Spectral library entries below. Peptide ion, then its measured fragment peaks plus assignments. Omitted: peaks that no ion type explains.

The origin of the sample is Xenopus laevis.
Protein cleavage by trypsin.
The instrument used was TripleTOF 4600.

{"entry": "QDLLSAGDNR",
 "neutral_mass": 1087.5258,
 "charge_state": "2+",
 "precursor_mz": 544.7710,
 "mz_values": [289.163, 357.180, 461.215, 532.253, 601.275, 619.290, 732.372, 782.370, 845.457],
 "intensity_values": [525, 194, 434, 365, 103, 1000, 411, 126, 228],
 "ann": ["y2", "b3", "y4", "y5", "y6-H2O", "y6", "y7", "b8-H2O", "y8"]}
Conf.: confident, 99%

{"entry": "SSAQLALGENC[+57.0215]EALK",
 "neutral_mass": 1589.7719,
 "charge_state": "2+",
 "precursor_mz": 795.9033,
 "mz_values": [228.097, 246.105, 331.234, 356.158, 374.165, 404.127, 460.277, 469.239, 487.253, 540.292, 541.275, 558.300, 620.308, 653.373, 671.377, 734.364, 863.409, 902.416, 920.430, 1015.502, 1033.507, 1104.556, 1217.641, 1327.692],
 "intensity_values": [178, 56, 127, 128, 156, 46, 73, 61, 74, 56, 68, 147, 35, 39, 84, 160, 123, 45, 1000, 41, 642, 660, 320, 62],
 "ann": ["b3-H2O", "b3", "y3", "b4-H2O", "b4", "internal ENC[+57.0215]", "y4", "b5-H2O", "b5", "b6-H2O", "b6-NH3", "b6", "y5", "b7-H2O", "b7", "y6", "y7", "y8-H2O", "y8", "y9-H2O", "y9", "y10", "y11", "y12-H2O"]}
Conf.: confident, 99%